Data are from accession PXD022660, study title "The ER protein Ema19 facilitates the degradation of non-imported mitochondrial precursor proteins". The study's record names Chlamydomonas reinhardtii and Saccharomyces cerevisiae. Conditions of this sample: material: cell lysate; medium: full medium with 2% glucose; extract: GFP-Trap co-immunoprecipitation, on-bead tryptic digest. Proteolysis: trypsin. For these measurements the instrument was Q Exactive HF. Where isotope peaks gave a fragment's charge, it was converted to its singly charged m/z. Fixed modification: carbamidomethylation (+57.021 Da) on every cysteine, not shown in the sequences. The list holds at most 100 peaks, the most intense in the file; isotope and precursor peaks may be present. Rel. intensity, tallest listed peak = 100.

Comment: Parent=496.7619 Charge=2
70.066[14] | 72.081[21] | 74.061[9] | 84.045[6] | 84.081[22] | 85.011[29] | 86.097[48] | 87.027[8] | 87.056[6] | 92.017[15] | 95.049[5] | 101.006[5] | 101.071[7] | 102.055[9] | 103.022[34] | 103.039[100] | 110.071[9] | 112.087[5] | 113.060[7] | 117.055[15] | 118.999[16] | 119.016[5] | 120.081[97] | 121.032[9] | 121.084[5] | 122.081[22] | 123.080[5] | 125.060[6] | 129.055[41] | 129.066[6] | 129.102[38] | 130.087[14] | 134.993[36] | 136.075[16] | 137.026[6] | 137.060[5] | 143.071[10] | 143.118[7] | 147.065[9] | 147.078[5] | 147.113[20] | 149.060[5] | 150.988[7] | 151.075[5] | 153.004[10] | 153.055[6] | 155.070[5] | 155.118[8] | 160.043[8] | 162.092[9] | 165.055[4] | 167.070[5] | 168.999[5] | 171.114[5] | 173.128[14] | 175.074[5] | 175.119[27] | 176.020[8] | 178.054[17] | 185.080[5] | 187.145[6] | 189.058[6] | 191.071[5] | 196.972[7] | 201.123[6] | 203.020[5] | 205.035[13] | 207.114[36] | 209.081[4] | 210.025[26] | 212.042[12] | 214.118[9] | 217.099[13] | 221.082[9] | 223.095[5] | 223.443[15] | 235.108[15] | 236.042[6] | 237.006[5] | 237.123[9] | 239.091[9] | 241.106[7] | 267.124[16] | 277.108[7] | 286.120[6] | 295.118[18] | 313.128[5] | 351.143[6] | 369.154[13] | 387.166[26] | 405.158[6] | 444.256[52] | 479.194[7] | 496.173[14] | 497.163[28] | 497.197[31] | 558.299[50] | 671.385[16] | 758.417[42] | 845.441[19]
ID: FSSINPATR, probability 99%
PTMs: none
Elemental formula: C43H69N13O14
Share of listed intensity explained: 31%
Bonds covered: 6 of 8
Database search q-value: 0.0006
From protein: eIF-2-alpha kinase GCN2 (GCN2, P15442)
Species: Saccharomyces cerevisiae
Neutral mass: 991.509 Da
Order not fixed by the main ion series: P6-T8
Peaks accounted for:
70.07 → immonium P
74.06 → immonium T
86.10 → immonium L/I
87.06 → immonium N
112.09 → immonium R-NH3
120.08 → immonium F
121.08 → immonium F M+1
175.12 → y1
207.11 → a2
214.12 → y4-NH3²⁺
217.10 → b2-H2O
235.11 → b2
444.26 → y4
558.30 → y5
671.39 → y6
758.42 → y7
845.44 → y8